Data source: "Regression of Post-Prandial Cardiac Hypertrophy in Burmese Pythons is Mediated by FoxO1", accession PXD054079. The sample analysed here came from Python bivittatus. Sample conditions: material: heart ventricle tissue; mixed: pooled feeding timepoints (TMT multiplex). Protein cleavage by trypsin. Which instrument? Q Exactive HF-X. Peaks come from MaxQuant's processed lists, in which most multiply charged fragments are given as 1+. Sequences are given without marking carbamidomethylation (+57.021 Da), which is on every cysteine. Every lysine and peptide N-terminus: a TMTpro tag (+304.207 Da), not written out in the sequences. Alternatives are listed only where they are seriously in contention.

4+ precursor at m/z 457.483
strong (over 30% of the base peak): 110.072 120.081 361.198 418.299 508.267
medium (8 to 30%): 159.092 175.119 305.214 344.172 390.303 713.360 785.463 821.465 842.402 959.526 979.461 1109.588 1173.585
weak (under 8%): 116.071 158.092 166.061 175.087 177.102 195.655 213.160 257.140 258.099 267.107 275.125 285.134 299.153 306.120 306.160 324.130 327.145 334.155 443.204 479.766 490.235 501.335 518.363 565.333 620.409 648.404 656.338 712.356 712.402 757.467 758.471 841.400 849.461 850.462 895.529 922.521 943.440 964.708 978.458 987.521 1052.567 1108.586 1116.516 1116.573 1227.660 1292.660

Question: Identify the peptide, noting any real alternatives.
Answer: IM[+15.9949]FHHEGFFWR
Confidence: 99%

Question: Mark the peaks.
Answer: 110.072 is Imm-H | 120.081 is Imm-F | 158.092 is y(1)-NH3+ | 159.092 is Imm-W | 175.119 is y(1)+ | 257.140 is int. FH-CO | 267.107 is int. HE | 275.125 is int. HH | 285.134 is int. FH | 305.214 is cleaved tag | 306.120 is int. HEG-H2O | 306.160 is int. FW-CO | 324.130 is int. HEG | 334.155 is int. FW | 344.172 is y(2)-NH3+ | 361.198 is y(2)+ | 390.303 is a(1)+ | 418.299 is b(1)+ | 501.335 is b(2)-CH4SO+ | 508.267 is y(3)+ | 565.333 is b(2)+ | 648.404 is b(3)-CH4SO+ | 712.356 is y(5)+ | 712.402 is b(3)+ | 785.463 is b(4)-CH4SO+ | 821.465 is a(4)+ | 841.400 is y(6)+ | 849.461 is b(4)+ | 922.521 is b(5)-CH4SO+ | 978.458 is y(7)+ | 1108.586 is b(7)-CH4SO+

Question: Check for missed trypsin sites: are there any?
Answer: No.